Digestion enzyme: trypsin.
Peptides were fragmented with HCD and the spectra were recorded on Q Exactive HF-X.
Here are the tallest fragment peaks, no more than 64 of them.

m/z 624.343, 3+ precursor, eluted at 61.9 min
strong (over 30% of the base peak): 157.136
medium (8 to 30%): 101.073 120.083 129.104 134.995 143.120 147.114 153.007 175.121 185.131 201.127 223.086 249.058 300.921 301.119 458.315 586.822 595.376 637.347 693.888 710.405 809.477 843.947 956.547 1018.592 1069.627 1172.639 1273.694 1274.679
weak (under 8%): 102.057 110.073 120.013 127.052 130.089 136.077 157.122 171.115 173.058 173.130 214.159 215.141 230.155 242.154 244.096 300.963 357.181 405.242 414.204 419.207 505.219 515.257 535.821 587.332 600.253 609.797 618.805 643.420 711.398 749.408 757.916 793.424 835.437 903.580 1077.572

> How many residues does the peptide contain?
The peptide is 17 residues long.

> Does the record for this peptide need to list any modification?
None.

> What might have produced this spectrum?
AIGDQLTCIFVDHGLLR 0.99

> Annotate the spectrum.
101.073 -> immonium Q, 110.073 -> immonium H, 120.083 -> immonium F, 143.120 -> IG-CO internal, 157.136 -> a2, 171.115 -> IG internal, 173.058 -> GD internal, 175.121 -> y1, 185.131 -> b2, 214.159 -> a3, 215.141 -> LT internal, 242.154 -> b3, 244.096 -> DQ internal, 301.119 -> GDQ internal, 357.181 -> b4, 405.242 -> y7(2+), 414.204 -> IGDQ internal, 458.315 -> y4, 586.822 -> y10(2+), 595.376 -> y5, 637.347 -> y11(2+), 693.888 -> y12(2+), 710.405 -> y6, 749.408 -> y13-NH3(2+), 757.916 -> y13(2+), 809.477 -> y7, 835.437 -> y15-NH3(2+), 843.947 -> y15(2+), 956.547 -> y8, 1069.627 -> y9, 1172.639 -> y10, 1273.694 -> y11

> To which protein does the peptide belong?
GMP synthase [glutamine-hydrolyzing] (guaA, A0A5F0MV55, Carnobacterium divergens), residues 240 to 256; number of other genes with the same peptide: 2.

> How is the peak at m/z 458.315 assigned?
m/z 458.315 is labelled y4, which refers to the last 4 residues (GLLR), charge 1+.